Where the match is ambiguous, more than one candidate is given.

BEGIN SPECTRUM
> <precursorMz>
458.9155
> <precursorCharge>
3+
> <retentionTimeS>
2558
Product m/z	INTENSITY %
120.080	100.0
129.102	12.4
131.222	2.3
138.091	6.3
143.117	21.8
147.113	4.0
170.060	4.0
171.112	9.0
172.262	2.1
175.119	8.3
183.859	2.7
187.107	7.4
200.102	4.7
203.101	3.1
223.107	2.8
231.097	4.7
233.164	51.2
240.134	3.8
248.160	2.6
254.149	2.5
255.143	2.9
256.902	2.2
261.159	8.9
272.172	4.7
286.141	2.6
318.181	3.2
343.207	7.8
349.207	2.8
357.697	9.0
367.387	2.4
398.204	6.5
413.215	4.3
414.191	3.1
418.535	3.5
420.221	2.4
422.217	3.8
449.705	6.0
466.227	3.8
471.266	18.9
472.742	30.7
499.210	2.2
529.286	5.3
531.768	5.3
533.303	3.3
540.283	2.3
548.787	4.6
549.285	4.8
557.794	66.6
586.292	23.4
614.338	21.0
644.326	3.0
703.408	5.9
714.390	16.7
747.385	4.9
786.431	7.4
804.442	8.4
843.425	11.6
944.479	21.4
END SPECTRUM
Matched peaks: 175.119 is y_1 +R, 272.172 is y_2 +P, 343.207 is y_3 +A, 471.266 is y_4 +Q, 586.292 is y_5 +D, 714.390 is y_6 +K, 357.697 is y_6^2, 843.425 is y_7 +E, 422.217 is y_7^2, 944.479 is y_8 +T, 472.742 is y_8^2, 529.286 is y_9^2 +I, 557.794 is y_10^2 +G, 614.338 is y_11^2 +L, 261.159 is b_2 +FL, 318.181 is b_3 +G, 255.143 is y_2-17, 413.215 is y_7-18^2, 548.787 is y_10-18^2, 549.285 is y_10-17^2, 233.164 is a_2, 143.117 is internal LG-28, 171.112 is internal LG, 200.102 is internal QA, 203.101 is internal TE-28, 231.097 is internal TE, 120.080 is immonium F
Candidate sequences:
#1 FLGITEKDQAPR | 0.99
Modified residues: none
Chemical formula: C61H99N17O19
Calculated monoisotopic mass: 1373.7303 Da
Precursor error: -4.1 ppm
Explained intensity: 78%
Protein match: Uncharacterized protein (NVIE_026590, A0A060HNA2)
Location: 52-63
Protein's organism: Nitrososphaera viennensis
Measured neutral mass: 1373.725 Da

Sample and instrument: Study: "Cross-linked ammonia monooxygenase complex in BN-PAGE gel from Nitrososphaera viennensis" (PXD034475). In terms of species, the sample is from Nitrososphaera viennensis EN76. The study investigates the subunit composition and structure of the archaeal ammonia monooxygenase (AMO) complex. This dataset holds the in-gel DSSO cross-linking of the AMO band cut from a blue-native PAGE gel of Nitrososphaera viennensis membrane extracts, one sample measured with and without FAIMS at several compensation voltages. The sample: strain: EN76; material: membrane protein complex (ammonia monooxygenase band); treatment: DSSO cross-linking; medium: freshwater medium with ammonium chloride and pyruvate, continuous culture; extract: DDM membrane extract, BN-PAGE band 7. Peptides were generated by digestion with trypsin. These are HCD spectra acquired on Q Exactive HF.